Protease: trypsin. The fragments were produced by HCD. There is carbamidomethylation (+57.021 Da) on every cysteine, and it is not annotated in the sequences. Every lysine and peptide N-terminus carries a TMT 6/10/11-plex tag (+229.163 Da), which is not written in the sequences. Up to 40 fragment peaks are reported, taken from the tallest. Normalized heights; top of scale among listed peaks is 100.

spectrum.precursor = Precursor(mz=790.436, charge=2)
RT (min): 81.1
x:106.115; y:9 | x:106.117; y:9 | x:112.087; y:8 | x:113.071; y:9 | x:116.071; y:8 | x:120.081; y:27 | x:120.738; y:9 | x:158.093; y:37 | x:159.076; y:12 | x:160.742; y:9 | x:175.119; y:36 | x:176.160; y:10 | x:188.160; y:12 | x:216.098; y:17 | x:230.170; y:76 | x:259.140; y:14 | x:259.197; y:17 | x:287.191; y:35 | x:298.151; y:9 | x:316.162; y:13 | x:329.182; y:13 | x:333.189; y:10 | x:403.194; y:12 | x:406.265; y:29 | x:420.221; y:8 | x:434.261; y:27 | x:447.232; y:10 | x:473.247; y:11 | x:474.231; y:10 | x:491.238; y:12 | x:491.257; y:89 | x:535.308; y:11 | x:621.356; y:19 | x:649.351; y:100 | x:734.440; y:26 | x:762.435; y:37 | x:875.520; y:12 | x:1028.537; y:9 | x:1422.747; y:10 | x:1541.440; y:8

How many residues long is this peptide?
13 amino acid residues.

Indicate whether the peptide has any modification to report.
No modifications to list.

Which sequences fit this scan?
  GFTNLIVDASGTR: 0.99

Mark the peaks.
y1 (175.119) | y3 (333.189) | y4 (420.221) | y5 (491.257) | b1 (287.191) | b2 (434.261) | b3 (535.308) | b4 (649.351) | b5 (762.435) | b6 (875.520) | y1-NH3 (158.093) | y2-NH3 (259.140) | y3-NH3 (316.162) | y4-NH3 (403.194) | y5-H2O (473.247) | y5-NH3 (474.231) | y10-NH3 (1028.537) | a1 (259.197) | a2 (406.265) | a4 (621.356) | a5 (734.440) | int. AS (159.076) | int. TN (216.098) | int. TNL (329.182) | immonium R-NH3 (112.087) | immonium F (120.081) | tag ion (230.170)

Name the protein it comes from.
Protein lethal(2)denticleless (l(2)dtl, Q24371), residues 277 to 289.

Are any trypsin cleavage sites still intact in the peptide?
No.